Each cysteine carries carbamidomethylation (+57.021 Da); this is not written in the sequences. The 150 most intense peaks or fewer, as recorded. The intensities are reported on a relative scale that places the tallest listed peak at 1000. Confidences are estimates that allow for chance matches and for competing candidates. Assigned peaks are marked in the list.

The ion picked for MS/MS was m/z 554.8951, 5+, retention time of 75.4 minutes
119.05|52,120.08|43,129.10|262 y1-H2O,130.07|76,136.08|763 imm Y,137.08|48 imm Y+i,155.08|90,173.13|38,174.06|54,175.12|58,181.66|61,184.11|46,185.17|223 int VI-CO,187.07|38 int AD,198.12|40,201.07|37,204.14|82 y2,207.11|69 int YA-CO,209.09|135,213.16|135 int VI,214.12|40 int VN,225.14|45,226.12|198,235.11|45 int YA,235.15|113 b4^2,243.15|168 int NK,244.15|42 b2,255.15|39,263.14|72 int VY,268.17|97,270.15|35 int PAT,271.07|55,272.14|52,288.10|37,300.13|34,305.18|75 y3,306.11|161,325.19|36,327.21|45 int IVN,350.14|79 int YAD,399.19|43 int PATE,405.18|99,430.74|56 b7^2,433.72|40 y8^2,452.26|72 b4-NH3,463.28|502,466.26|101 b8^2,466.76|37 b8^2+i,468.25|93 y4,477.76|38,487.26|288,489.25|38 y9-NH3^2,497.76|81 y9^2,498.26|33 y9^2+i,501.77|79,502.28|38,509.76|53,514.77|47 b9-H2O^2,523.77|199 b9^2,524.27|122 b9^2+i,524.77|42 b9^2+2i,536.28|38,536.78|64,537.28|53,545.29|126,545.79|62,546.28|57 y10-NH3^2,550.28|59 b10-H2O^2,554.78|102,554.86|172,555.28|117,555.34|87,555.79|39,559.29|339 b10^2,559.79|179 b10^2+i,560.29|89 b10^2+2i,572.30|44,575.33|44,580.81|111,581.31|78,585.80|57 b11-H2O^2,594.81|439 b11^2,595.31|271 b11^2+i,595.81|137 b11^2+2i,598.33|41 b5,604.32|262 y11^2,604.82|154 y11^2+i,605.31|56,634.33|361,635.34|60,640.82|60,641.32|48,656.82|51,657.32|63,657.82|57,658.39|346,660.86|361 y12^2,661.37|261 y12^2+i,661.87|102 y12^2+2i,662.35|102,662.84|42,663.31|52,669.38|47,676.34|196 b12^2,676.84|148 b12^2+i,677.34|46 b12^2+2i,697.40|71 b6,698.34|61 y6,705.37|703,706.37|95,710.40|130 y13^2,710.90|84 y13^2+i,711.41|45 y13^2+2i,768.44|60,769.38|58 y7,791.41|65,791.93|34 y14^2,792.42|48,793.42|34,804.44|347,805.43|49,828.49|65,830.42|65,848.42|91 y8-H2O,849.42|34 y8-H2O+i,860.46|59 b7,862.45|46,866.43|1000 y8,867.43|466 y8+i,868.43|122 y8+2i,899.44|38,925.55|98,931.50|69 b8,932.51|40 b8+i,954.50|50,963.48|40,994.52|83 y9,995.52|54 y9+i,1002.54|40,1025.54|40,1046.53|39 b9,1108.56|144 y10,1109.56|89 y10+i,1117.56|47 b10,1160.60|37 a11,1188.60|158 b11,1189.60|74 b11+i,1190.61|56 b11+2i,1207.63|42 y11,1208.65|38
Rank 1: SRKPEVYADAAYVIVNKPATEYTGK
Estimated probability: 0.99
Next best: none
Precursor mass error: +1.9 ppm | Backbone bonds with an ion: 20 of 24 | Protein: Possible iron-regulated short-chain dehydrogenase/reductase (Rv3224, O05842) | Residues: 214-238 | Protein's organism: Mycobacterium tuberculosis | Observed mass: 2769.439 Da | Residues whose order the peaks leave open: S1-R2, K3-P4, T20-E21, G24-K25

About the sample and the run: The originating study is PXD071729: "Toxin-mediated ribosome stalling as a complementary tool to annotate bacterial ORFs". The biological material was derived from Mycobacterium tuberculosis H37Rv. The digestion used trypsin. Instrument used: Orbitrap Eclipse.